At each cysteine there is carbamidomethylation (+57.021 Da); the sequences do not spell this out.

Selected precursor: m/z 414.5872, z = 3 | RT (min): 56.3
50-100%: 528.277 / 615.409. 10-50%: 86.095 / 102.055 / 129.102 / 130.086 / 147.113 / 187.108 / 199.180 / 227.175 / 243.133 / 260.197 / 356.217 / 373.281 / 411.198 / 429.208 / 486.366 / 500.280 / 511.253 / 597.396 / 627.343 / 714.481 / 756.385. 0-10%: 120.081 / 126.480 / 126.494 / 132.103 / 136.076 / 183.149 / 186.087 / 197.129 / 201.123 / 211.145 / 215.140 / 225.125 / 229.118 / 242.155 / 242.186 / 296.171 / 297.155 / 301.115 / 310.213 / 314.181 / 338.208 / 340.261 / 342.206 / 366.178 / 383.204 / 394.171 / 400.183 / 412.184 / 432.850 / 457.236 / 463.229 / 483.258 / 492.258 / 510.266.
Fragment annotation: y1 +K (147.113), y2 +L (260.197), y3 +L (373.281), y4 +L (486.366), y5 +E (615.409), y6 +V (714.481), b3 +KNA (314.181), b4 +D (429.208), b5 +V (528.277), b6 +V (627.343), b7 +E (756.385), y1-H2O (129.102), y1-NH3 (130.086), y2-H2O (242.186), y5-H2O (597.396), b3-H2O (296.171), b3-NH3 (297.155), b4-H2O (411.198), b4-NH3 (412.184), b5-H2O (510.266), b5-NH3 (511.253), a5 (500.280), NA internal (186.087), LL-CO internal (199.180), VE-CO internal (201.123), EL-CO internal (215.140), EL-H2O internal (225.125), LL internal (227.175), VE internal (229.118), EL internal (243.133), NAD internal (301.115), ELL-H2O internal (338.208), LLL internal (340.261), ELL internal (356.217), NADV internal (400.183), immonium L/I (86.095), immonium E (102.055)
Interpretation: KNADVVELLLK
Certainty: 99%
Formula: C56H100N14O17; Calculated monoisotopic mass: 1240.7391 Da; Backbone bonds with an ion: 8 of 10; Organism: Sordaria macrospora; Order not shown by the fragments: K1-A3

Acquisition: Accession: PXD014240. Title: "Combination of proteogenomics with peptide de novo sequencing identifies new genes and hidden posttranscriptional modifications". Sample origin: Sordaria macrospora. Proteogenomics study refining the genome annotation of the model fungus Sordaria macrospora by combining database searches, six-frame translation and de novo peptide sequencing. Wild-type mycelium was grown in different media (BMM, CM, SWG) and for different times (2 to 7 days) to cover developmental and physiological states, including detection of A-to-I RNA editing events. Recorded for this sample: strain: R19027 (wild type); genotype: wild type; genome: PRJNA391581; material: mycelium; time: 7 days; medium: BMM liquid medium; method: trypsin digestion, pH 8. The proteins had been digested by trypsin.